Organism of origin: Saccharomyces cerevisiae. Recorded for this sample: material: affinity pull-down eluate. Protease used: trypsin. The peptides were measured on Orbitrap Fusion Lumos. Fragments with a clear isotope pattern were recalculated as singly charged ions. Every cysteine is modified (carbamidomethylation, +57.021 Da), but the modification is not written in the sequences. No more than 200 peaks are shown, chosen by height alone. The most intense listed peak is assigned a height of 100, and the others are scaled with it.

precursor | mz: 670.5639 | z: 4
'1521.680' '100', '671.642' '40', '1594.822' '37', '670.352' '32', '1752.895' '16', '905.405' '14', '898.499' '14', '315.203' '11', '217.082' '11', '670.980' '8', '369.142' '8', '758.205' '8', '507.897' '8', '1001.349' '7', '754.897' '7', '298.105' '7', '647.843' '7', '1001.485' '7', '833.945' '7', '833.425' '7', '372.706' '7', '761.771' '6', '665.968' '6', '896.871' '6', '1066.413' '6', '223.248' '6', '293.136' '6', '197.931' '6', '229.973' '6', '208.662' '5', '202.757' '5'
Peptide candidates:
#1 TDTSSSSSSSSASSVSAHQPTQEKPAK | tentative
Measured neutral mass: 2678.226 Da
Labelled peaks: y3 (315.203); y8 (898.499); y15 (1594.822); y16^2 (833.425); y17 (1752.895); b2 (217.082)